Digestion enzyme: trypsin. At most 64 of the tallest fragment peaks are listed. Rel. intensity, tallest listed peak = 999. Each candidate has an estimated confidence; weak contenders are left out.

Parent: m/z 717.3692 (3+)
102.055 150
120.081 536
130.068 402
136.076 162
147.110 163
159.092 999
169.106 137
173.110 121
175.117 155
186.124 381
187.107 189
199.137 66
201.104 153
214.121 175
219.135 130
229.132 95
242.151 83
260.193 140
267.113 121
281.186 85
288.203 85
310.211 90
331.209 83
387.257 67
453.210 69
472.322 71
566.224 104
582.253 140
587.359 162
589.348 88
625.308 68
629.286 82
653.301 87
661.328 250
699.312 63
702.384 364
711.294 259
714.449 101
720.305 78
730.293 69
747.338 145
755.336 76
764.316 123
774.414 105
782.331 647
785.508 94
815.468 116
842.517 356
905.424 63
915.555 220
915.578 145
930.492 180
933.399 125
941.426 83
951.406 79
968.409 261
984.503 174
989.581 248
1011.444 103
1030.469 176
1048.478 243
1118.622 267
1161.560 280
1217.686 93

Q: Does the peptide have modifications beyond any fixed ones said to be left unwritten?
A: The answer is no.

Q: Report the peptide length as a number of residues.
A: It has 19 residues.

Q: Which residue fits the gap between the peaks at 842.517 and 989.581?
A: Gap 147.064: phenylalanine (F), residue mass 147.068.

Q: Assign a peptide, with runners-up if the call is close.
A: NVAGFEEWVEFGANQLVIK
Confidence: 99%

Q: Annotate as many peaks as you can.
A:
| m/z | ion |
|---|---|
| 147.110 | y1 |
| 260.193 | y2 |
| 714.449 | y6 |
| 842.517 | y8 |
| 989.581 | y9 |
| 1118.622 | y10 |
| 1217.686 | y11 |
| 702.384 | y12++ |
| 214.121 | b2 |
| 747.338 | b7 |
| 933.399 | b8 |
| 730.293 | b7-NH3 |
| 186.124 | a2 |
| 102.055 | immonium E |
| 120.081 | immonium F |
| 159.092 | immonium W |

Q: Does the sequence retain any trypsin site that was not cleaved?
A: None were missed.

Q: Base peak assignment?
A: The peak at m/z 159.092 comes from immonium W, that is, the immonium ion of tryptophan.

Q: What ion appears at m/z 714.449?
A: The ion y6 accounts for m/z 714.449: the last 6 residues (NQLVIK), charge 1+.

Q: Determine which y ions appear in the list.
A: y1, y2, y6, y8, y9, y10, y11 and y12.